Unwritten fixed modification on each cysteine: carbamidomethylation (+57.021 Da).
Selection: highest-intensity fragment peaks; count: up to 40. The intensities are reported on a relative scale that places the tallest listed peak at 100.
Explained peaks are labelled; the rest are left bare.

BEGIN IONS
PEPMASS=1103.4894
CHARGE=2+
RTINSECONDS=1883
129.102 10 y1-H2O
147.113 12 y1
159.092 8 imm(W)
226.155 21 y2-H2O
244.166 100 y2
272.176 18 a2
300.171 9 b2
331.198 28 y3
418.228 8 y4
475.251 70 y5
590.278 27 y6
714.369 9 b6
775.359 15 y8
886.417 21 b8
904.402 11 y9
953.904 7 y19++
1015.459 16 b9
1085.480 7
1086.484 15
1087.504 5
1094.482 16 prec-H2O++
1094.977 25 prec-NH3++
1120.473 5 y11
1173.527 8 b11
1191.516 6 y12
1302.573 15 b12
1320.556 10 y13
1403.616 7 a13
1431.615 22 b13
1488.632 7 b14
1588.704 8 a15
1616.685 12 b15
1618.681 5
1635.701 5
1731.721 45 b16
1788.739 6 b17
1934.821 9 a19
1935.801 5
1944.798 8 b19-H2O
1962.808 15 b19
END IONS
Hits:
  WLNSGRGDEASEEGQN[+0.9840]GSSPK [near certain]
PTMs: deamidation on N16
Backbone bonds with an ion: 15 of 20

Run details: Source species: Homo sapiens. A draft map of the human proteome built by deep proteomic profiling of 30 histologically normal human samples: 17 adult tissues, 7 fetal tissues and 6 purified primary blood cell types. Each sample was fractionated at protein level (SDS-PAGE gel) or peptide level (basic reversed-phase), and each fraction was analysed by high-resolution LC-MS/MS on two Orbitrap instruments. Conditions of this sample: clinical group: histologically normal; time: fetal; material: liver; extract: basic reversed-phase peptide fractionation; method: basic reversed-phase fractionation, LTQ Orbitrap Elite; fraction: 30. Protease: trypsin. Acquired with HCD fragmentation.